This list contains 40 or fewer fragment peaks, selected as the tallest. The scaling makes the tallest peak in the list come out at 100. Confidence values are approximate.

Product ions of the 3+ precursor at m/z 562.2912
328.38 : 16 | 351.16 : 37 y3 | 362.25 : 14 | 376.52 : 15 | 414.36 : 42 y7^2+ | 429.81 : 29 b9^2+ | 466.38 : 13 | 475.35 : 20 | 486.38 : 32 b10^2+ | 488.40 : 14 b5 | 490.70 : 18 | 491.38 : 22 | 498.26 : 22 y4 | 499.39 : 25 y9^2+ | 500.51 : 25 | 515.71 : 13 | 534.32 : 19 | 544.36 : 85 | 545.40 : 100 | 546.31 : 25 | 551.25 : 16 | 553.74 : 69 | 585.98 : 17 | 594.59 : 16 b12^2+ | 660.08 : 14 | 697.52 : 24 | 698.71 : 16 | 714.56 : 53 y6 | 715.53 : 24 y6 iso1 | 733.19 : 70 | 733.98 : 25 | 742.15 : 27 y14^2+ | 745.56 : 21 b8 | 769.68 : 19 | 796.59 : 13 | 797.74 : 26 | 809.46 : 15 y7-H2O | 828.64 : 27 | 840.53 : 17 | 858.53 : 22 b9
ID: AMGLDSIGILDTFFGK
Chance of being right: 99%
Alternative assignments: nothing close
Mods: none
Chemical formula: C77H121N17O23S
Calculated mass: 1683.8542 Da
Matched intensity: 34%
Backbone bonds with an ion: 8 of 15
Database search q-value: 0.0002
Stretches of unproven order: A1-M2, G3-D5, S6-I7, D11-T12, F14-K16

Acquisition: The study's record names Bathymodiolus thermophilus and Bathymodiolus azoricus. Recorded for this sample: material: gill tissue. Protease used: trypsin. Low-resolution MS/MS; allow 0.5 m/z on fragment masses.